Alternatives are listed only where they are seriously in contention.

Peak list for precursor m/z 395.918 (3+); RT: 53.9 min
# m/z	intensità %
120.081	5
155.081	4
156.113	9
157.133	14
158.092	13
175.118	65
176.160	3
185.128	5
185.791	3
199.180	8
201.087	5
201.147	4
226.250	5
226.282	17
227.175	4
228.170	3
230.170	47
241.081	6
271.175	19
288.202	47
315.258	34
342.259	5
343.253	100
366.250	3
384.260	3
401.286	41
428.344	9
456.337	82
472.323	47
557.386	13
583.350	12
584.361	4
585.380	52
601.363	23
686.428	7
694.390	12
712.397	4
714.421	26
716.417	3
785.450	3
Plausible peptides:
  (+229.16)-LLEEALLR (0.98)
Share of listed intensity explained: 89%
Bond coverage: 7 of 7
Observed mass: 1184.732 Da
Order not shown by the fragments: none
Explained peaks: 157.133 is int(AL-CO) | 158.092 is y1-NH3 | 175.118 is y1 | 185.128 is int(AL) | 199.180 is int(LL-CO) | 201.087 is int(EA) | 201.147 is y3 2+ | 227.175 is int(LL) | 230.170 is cleaved tag | 271.175 is y2-NH3 | 288.202 is y2 | 315.258 is a1 | 343.253 is b1 | 384.260 is y3-NH3 | 401.286 is y3 | 428.344 is a2 | 456.337 is b2 | 472.323 is y4 | 557.386 is a3 | 583.350 is y5-H2O | 585.380 is b3 | 601.363 is y5 | 686.428 is a4 | 712.397 is y6-H2O | 714.421 is b4

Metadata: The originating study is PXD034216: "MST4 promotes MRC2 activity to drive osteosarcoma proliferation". organism=Homo sapiens. Experimental condition: strain: SaOS-2; material: osteosarcoma cells; tmt mix: MST4 overexpression and empty vector control, three replicates each. The digesting enzyme was trypsin. Acquired on Orbitrap Fusion with HCD.